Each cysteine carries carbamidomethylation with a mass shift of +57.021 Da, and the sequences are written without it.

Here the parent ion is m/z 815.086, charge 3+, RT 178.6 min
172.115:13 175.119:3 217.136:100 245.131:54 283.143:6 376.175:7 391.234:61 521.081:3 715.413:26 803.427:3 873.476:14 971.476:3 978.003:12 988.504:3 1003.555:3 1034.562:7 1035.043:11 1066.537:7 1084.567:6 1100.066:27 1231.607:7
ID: MIMLTMHLIKNEDGTPQVPFK (0.99)
PTMs: none
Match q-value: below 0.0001
Measured neutral mass: 2442.236 Da
Order not shown by the fragments: M1-I2, T5-L8, N11-E12, G14-T15, P16-V18, P19-K21
Interpreted peaks:
172.115 13 ?
175.119 3 ?
217.136 100 a2+
245.131 54 b2+
283.143 6 ?
376.175 7 b3+
391.234 61 y3+
521.081 3 ?
715.413 26 y6+
803.427 3 ?
873.476 14 y8+
971.476 3 b8+
978.003 12 y17++
988.504 3 y9+
1003.555 3 ?
1034.562 7 y18++
1035.043 11 ?
1066.537 7 b19-H2O++
1084.567 6 b9+
1100.066 27 y19++
1231.607 7 y11+

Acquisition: The sample was taken from Pseudomonas putida KT2440. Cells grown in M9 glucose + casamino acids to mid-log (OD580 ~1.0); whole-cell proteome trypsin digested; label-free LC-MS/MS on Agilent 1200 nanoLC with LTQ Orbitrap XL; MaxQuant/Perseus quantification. The sample: strain: PaW85 (KT2440 isogenic); material: whole cells; genotype: truA deletion; medium: M9 glucose + casamino acids; time: mid-log phase. Peptides were produced with trypsin as the protease. The spectra were recorded on LTQ Orbitrap XL.